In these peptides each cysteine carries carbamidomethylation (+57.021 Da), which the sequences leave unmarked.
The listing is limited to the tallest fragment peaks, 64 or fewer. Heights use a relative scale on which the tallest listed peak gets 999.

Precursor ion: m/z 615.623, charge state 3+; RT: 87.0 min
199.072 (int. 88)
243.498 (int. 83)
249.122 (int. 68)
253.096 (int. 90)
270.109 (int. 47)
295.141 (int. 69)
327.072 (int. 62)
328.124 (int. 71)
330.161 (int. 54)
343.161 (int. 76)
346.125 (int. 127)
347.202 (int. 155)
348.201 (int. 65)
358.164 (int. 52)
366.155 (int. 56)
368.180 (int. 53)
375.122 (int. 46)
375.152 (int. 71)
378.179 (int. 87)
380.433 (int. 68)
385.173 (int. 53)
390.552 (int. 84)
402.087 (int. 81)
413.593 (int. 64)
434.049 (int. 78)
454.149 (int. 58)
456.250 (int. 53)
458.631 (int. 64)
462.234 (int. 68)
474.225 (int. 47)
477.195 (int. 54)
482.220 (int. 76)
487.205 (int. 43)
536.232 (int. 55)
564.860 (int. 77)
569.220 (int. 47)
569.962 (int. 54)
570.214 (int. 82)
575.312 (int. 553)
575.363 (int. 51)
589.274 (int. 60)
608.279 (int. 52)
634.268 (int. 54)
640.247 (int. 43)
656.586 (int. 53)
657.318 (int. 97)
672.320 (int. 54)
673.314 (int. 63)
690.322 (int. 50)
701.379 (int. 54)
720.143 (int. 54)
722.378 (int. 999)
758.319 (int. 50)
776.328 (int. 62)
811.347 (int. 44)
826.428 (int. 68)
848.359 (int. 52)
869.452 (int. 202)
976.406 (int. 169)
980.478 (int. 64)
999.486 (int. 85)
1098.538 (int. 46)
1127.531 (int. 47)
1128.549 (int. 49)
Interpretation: TASTEDIEEFFLDTAR [0.90]
Modified residues: none
Chemical formula: C80H121N19O31
Intensity explained: 44%
Protein match: Complement C4B (Chido/Rodgers blood group) (c4b, A0A8D0CMF4)
Order not shown by the fragments: T1-I7, T14-R16
Assigned peaks:
mz,ion
722.378,y6
575.312,y5
869.452,y7
976.406,b9
347.202,y3
346.125,int. TED
343.161,b4-H2O
295.141,int. FF
462.234,y4
980.478,y8-H2O
1127.531,y9

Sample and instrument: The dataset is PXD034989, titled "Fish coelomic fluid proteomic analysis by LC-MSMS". Proteins were digested with trypsin. Acquired on timsTOF Pro.